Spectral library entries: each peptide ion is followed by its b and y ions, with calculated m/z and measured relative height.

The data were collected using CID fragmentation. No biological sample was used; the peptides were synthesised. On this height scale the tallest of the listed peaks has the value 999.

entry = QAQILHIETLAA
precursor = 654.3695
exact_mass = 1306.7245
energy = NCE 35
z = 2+
274.176:20 <y3>
328.162:10 <b3>
375.224:30 <y4>
441.246:10 <b4>
467.261:10 <b8²⁺>
504.266:20 <y5>
517.785:170 <b9²⁺>
554.330:50 <b5>
574.327:619 <b10²⁺>
590.340:30 <y11²⁺>
609.846:999 <b11²⁺>
617.350:20 <y6>
691.389:20 <b6>
754.409:30 <y7>
804.473:30 <b7>
867.493:20 <y8>
933.515:90 <b8>
980.578:20 <y9>
1034.563:60 <b9>
1108.636:10 <y10>
1147.647:60 <b10>

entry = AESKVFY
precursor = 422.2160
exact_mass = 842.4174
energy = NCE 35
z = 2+
182.081:260 <y1>
201.087:380 <b2>
288.119:20 <b3>
329.150:100 <y2>
331.679:20 <b6²⁺>
386.697:20 <y6²⁺>
515.282:60 <b5>
556.313:40 <y4>
643.345:999 <y5>
662.351:360 <b6>
772.388:20 <y6>

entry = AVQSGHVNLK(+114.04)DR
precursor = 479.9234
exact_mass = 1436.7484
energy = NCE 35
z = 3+
171.113:120 <b2>
290.146:20 <y2>
299.171:60 <b3>
386.203:20 <b4>
429.743:20 <y6²⁺>
453.743:20 <b9²⁺>
498.273:10 <y7²⁺>
526.783:120 <y8²⁺>
532.284:20 <y3>
570.299:380 <y9²⁺>
574.812:20 <b10²⁺>
634.329:999 <y10²⁺>
645.368:20 <y4>
683.863:10 <y11²⁺>
759.411:10 <y5>

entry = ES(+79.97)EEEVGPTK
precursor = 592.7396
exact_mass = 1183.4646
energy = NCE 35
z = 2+
248.160:10 <y2>
345.213:100 <y3>
402.235:999 <y4>
501.303:230 <y5>
630.346:130 <y6>
684.176:10 <b5>
759.388:60 <y7>
783.244:10 <b6>
888.431:10 <y8>

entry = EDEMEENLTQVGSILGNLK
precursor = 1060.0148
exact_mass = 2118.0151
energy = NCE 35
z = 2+
374.119:20 <b3>
431.261:130 <y4>
544.345:270 <y5>
621.874:20 <y12²⁺>
634.202:40 <b5>
657.429:50 <y6>
744.461:100 <y7>
763.245:40 <b6>
801.483:999 <y8>
877.288:50 <b7>
900.551:509 <y9>
990.372:80 <b8>
995.494:190 <y18²⁺>
1028.610:340 <y10>
1091.420:110 <b9>
1129.658:709 <y11>
1219.478:90 <b10>
1242.742:150 <y12>
1318.547:519 <b11>
1356.785:130 <y13>
1462.600:100 <b13>
1485.827:80 <y14>
1575.684:60 <b14>
1614.870:20 <y15>
1688.768:80 <b15>
1745.910:40 <y16>
1972.917:20 <b18>

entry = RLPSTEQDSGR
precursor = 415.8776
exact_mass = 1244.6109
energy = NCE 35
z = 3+
232.140:74 <y2>
270.192:111 <b2>
281.633:555 <y5²⁺>
319.172:259 <y3>
342.687:777 <b6²⁺>
346.154:148 <y6²⁺>
396.678:111 <y7²⁺>
406.717:814 <b7²⁺>
434.199:740 <y4>
454.277:74 <b4>
464.230:370 <b8²⁺>
488.720:74 <y9²⁺>
507.746:148 <b9²⁺>
545.262:74 <y10²⁺>
555.325:222 <b5>
562.258:999 <y5>
684.367:333 <b6>
691.301:37 <y6>

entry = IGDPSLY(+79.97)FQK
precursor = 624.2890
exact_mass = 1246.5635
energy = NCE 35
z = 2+
286.140:140 <b3>
383.193:10 <b4>
422.240:50 <y3>
433.196:20 <y6²⁺>
470.225:20 <b5>
481.723:999 <y7²⁺>
539.236:200 <y8²⁺>
567.747:40 <y9²⁺>
583.309:60 <b6>
665.269:130 <y4>
778.354:60 <y5>
826.338:60 <b7>
865.386:70 <y6>
962.438:420 <y7>
973.407:20 <b8>
1077.465:40 <y8>
1101.465:50 <b9>
1134.487:70 <y9>

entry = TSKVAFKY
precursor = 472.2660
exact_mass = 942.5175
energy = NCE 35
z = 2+
182.081:519 <y1>
189.087:70 <b2>
310.176:210 <y2>
317.182:100 <b3>
317.682:40 <b6²⁺>
378.226:500 <y6²⁺>
381.729:509 <b7²⁺>
416.250:280 <b4>
421.742:180 <y7²⁺>
457.245:190 <y3>
487.287:130 <b5>
528.282:380 <y4>
627.350:480 <y5>
634.356:629 <b6>
755.445:240 <y6>
762.451:999 <b7>
842.477:20 <y7>

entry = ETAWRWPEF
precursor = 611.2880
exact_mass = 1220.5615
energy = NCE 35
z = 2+
231.098:74 <b2>
295.129:92 <y2>
302.135:55 <b3>
322.661:37 <b5²⁺>
392.182:999 <y3>
460.724:111 <y6²⁺>
464.227:222 <b7²⁺>
488.214:92 <b4>
496.243:204 <y7²⁺>
528.749:777 <b8²⁺>
546.767:92 <y8²⁺>
578.261:500 <y4>
644.315:185 <b5>
734.362:333 <y5>
830.394:333 <b6>
920.441:166 <y6>
991.478:55 <y7>
1056.490:222 <b8>

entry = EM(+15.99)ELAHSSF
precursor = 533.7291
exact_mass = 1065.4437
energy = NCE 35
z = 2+
166.086:370 <y1>
253.118:110 <y2>
277.085:60 <b2>
340.150:110 <y3>
395.690:40 <y7²⁺>
406.128:30 <b3>
407.674:20 <b7²⁺>
451.190:430 <b8²⁺>
469.208:50 <y8²⁺>
477.209:559 <y4>
519.212:50 <b4>
548.246:999 <y5>
590.249:40 <b5>
661.330:330 <y6>
727.308:70 <b6>
790.373:360 <y7>
814.340:60 <b7>
901.372:130 <b8>
937.408:40 <y8>

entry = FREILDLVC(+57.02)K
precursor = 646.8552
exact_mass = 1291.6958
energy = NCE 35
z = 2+
304.177:40 <b2>
307.143:410 <y2>
406.212:90 <y3>
430.749:20 <y7²⁺>
433.219:30 <b3>
444.253:20 <b7²⁺>
493.787:20 <b8²⁺>
519.296:629 <y4>
546.303:40 <b4>
573.802:30 <b9²⁺>
634.323:90 <y5>
659.388:60 <b5>
747.407:50 <y6>
774.414:929 <b6>
860.491:40 <y7>
887.499:310 <b7>
986.567:999 <b8>
989.534:90 <y8>
1146.598:190 <b9>

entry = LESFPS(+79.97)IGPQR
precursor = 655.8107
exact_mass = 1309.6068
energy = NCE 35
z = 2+
243.134:170 <b2>
285.672:10 <y5²⁺>
330.166:90 <b3>
369.171:50 <y6²⁺>
400.230:100 <y3>
417.697:140 <y7²⁺>
457.252:500 <y4>
477.234:180 <b4>
491.231:80 <y8²⁺>
534.747:170 <y9²⁺>
570.336:90 <y5>
574.287:120 <b5>
599.269:60 <y10²⁺>
737.334:200 <y6>
741.286:10 <b6>
834.387:999 <y7>
854.370:40 <b7>
981.455:70 <y8>
1068.487:250 <y9>
1136.502:20 <b10>

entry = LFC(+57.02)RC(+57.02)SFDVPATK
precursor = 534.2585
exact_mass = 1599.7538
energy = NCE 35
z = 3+
248.160:10 <y2>
261.160:100 <b2>
369.165:30 <b5²⁺>
389.211:40 <y7²⁺>
412.681:90 <b6²⁺>
416.250:230 <y4>
421.190:40 <b3>
432.727:20 <y8²⁺>
486.215:160 <b7²⁺>
512.742:60 <y9²⁺>
515.319:160 <y5>
543.728:90 <b8²⁺>
577.292:20 <b4>
590.793:120 <y10²⁺>
593.263:70 <b9²⁺>
630.346:350 <y6>
641.789:10 <b10²⁺>
670.808:999 <y11²⁺>
677.308:30 <b11²⁺>
727.831:20 <b12²⁺>
737.322:20 <b5>
744.342:430 <y12²⁺>
777.414:110 <y7>
824.354:60 <b6>
864.446:20 <y8>
1086.450:10 <b8>
1185.518:10 <b9>

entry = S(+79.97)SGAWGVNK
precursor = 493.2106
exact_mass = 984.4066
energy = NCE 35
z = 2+
147.113:60 <y1>
209.126:30 <y4²⁺>
255.038:120 <b2>
261.156:460 <y2>
302.166:80 <y5²⁺>
312.059:40 <b3>
337.685:30 <y6²⁺>
360.224:120 <y3>
366.195:40 <y7²⁺>
383.096:490 <b4>
417.246:999 <y4>
569.176:280 <b5>
603.325:979 <y5>
626.197:100 <b6>
674.362:60 <y6>
725.265:260 <b7>
731.383:320 <y7>
839.308:170 <b8>